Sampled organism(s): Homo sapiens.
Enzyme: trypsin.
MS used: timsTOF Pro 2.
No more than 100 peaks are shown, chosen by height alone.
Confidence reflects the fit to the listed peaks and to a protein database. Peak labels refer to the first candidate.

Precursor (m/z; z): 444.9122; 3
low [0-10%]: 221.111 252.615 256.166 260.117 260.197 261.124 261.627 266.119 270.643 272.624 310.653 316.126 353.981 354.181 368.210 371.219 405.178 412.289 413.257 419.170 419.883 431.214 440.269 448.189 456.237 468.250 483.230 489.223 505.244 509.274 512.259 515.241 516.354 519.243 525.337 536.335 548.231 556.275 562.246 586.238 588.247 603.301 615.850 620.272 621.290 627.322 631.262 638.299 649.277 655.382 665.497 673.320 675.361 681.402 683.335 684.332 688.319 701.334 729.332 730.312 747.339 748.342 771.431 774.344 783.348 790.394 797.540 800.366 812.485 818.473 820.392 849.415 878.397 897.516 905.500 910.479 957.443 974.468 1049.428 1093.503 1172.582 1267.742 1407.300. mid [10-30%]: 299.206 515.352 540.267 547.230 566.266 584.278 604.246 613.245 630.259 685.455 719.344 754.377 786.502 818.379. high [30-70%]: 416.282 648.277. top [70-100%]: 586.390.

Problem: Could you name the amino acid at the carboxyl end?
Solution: K, that is, lysine.

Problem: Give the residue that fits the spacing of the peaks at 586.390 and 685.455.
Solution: Gap of 99.065 observed, consistent with residue mass 99.068 for valine (V).

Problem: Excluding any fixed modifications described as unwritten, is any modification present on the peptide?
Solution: Yes. Modification list: oxidation on M2.

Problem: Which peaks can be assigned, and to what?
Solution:
y2 260.197
y4 416.282
y5 515.352
y6 586.390
y7 685.455
y8 786.502
b3 419.170
b4 547.230
b5 648.277
b6 747.339
b7 818.379
b9 974.468
b4-64 483.230
b5-64 584.278
b5-18 630.259
b5-17^2 316.126
b6-18 729.332
b6-17 730.312
b7-64 754.377
b7-18 800.366
b9-17 957.443
a6 719.344
internal VGV 256.166
y5 iso1 516.354
b4 iso1 548.231
b5-18 iso1 631.262
b5 iso1 649.277
b6 iso1 748.342

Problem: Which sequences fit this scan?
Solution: DM[+15.9949]RQTVAVGVIK
Chance of being right: 99%

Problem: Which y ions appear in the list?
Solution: y2, y4, y5, y6, y7 and y8.

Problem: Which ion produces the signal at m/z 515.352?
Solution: The peak at m/z 515.352 belongs to y5, i.e. the last 5 residues (VGVIK), charge 1+.

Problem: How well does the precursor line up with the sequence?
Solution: Taking 444.9150 as the calculated m/z, the error equals -6.3 ppm.